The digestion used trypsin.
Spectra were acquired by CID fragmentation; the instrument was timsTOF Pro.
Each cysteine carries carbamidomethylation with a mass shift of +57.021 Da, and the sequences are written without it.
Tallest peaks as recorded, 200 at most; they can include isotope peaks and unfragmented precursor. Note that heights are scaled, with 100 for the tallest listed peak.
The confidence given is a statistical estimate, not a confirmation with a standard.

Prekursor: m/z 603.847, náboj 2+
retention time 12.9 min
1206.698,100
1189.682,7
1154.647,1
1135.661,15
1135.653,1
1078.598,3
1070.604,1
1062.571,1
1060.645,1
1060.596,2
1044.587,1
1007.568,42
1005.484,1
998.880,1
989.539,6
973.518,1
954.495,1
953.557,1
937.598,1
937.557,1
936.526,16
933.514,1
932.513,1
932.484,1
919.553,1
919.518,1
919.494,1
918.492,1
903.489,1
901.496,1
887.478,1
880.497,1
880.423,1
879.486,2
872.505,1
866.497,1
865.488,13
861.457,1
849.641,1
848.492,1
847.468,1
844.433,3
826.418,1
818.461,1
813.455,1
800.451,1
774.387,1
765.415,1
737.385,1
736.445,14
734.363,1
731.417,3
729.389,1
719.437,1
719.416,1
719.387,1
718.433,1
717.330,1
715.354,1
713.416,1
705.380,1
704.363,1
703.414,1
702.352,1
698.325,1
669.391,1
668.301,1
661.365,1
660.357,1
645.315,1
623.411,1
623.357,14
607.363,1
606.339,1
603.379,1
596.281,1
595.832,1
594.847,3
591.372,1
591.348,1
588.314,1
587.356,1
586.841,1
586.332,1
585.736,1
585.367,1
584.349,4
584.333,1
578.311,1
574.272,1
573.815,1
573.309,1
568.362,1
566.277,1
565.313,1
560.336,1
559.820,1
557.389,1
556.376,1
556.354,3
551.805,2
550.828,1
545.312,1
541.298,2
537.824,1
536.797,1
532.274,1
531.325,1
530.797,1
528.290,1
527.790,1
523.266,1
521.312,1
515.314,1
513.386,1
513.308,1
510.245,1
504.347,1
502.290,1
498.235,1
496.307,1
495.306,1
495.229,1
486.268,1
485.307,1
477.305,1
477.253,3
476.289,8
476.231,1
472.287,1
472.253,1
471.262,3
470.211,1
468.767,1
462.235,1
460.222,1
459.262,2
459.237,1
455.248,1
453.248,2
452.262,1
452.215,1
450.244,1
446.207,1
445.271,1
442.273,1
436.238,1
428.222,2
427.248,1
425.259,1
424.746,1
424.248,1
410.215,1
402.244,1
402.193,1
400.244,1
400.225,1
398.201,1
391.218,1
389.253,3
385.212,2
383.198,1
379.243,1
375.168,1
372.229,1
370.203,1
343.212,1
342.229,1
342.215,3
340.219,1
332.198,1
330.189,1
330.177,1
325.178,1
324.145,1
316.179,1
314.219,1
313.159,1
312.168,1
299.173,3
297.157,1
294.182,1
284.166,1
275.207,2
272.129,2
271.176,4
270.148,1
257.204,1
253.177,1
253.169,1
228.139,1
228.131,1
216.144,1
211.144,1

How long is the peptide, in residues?
The peptide is 11 residues long.

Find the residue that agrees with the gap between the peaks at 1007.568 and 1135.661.
The interval measures 128.093 and matches lysine (K), residue mass 128.095.

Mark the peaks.
275.21 [y2 +KK], 389.25 [y3 +N], 476.29 [y4 +S], 623.36 [y5 +F], 736.45 [y6 +I], 865.49 [y7 +E], 936.53 [y8 +A], 468.77 [y8²⁺], 1007.57 [y9 +A], 1135.66 [y10 +K], 271.18 [b3 +AKA], 342.22 [b4 +A], 471.26 [b5 +E], 584.35 [b6 +I], 731.42 [b7 +F], 818.46 [b8 +S], 932.48 [b9 +N], 1060.60 [b10 +K], 530.80 [b10²⁺], 372.23 [y3-NH3], 459.26 [y4-NH3], 606.34 [y5-NH3], 718.43 [y6-H2O], 719.42 [y6-NH3], 847.47 [y7-H2O], 424.25 [y7-H2O²⁺], 989.54 [y9-H2O], 559.82 [y10-NH3²⁺], 253.17 [b3-H2O], 453.25 [b5-H2O], 284.17 [b6-NH3²⁺], 713.42 [b7-H2O], 800.45 [b8-H2O], 556.35 [a6], 594.85 [precursor-H2O²⁺], 1206.70 [precursor], 272.13 [AAE internal], 385.21 [AAEI internal], 400.23 [KAAE internal], 477.25 [FSNK internal], 424.75 [y7-H2O²⁺ M+1], 866.50 [y7 M+1]

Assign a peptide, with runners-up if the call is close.
AKAAEIFSNKK (very high, 99%)

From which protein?
Glutamine synthetase, chloroplastic/mitochondrial (GLN2, Q43127), residues 166 to 176 (other genes whose proteins hold it: 1).

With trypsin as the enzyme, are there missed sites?
2 found, after K2 and K10.

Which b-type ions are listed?
b3, b4, b5, b6, b7, b8, b9 and b10.